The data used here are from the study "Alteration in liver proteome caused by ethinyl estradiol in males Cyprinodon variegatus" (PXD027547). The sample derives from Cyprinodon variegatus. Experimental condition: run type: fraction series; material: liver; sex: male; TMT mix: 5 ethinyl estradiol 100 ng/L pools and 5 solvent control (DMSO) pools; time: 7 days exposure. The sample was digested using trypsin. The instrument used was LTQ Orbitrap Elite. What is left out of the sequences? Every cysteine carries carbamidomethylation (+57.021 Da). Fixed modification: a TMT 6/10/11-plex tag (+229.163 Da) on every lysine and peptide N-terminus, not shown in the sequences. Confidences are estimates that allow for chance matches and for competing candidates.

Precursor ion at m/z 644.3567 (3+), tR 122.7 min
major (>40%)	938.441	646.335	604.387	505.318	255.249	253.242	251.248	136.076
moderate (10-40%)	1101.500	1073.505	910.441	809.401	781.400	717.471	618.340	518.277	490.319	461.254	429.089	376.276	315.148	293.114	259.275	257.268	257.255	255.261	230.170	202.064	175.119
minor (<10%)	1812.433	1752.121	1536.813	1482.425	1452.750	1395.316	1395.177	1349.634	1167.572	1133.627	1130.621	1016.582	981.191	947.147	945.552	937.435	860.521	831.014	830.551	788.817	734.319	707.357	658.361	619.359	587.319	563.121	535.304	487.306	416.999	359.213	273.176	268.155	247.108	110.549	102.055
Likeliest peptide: SSGGQYEYILVEK, 99%
PTMs: only the fixed ones; Elemental formula: C82[13C]8H141N17[15N]2O27; From protein: Enoyl-CoA hydratase, mitochondrial (A0A3Q2FGB0); Position in protein: 29-41; Species: Cyprinodon variegatus; Stretches of unproven order: S1-G3
What each peak is: immonium Y 136.076 | b5 646.335 | b7 938.441 | y2 505.318 | y3 604.387 | tag ion 230.170 | y1 376.276 | y4 717.471 | b6 809.401 | b4 518.277 | a5 618.340 | b8 1101.500 | a7 910.441 | internal YE 293.114 | b3 461.254 | a8 1073.505 | a6 781.400 | immonium E 102.055 | y5 830.551 | y2-H2O 487.306